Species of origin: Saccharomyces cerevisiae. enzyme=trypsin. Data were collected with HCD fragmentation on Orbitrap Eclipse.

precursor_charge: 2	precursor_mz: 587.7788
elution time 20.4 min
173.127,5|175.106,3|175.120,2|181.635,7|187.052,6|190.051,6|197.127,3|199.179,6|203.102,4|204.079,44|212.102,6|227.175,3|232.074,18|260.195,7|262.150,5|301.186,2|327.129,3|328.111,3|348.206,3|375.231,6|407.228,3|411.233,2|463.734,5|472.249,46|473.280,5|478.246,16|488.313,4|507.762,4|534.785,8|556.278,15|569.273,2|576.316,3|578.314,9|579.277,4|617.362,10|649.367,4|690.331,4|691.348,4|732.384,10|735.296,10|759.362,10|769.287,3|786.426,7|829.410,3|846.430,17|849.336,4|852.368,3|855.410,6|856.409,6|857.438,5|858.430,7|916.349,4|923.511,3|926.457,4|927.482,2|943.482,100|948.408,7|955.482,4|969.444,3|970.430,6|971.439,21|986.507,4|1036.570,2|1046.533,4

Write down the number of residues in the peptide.
Number of residues: 10.

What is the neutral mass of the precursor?
It is 1173.543 Da, since (m/z − 1.00728) × 2 gives that value.

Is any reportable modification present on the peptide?
Yes, the peptide is modified: carbamidomethylation on C1.

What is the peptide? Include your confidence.
C[+57.0215]APNDELISR
How sure: near certain

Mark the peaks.
m/z 943.482: y8+
m/z 472.249: y8++
m/z 204.079: a2+
m/z 232.074: b2+
m/z 846.430: y7+
m/z 732.384: y6+
m/z 617.362: y5+
m/z 199.179: int(LI-CO)
m/z 212.102: int(PN)
m/z 375.231: y3+
m/z 262.150: y2+
m/z 463.734: y8-NH3++
m/z 926.457: y8-NH3+
m/z 579.277: prec-NH3++
m/z 488.313: y4+
m/z 507.762: y9++
m/z 327.129: int(PND)
m/z 227.175: int(LI)
m/z 829.410: y7-NH3+
m/z 175.120: y1+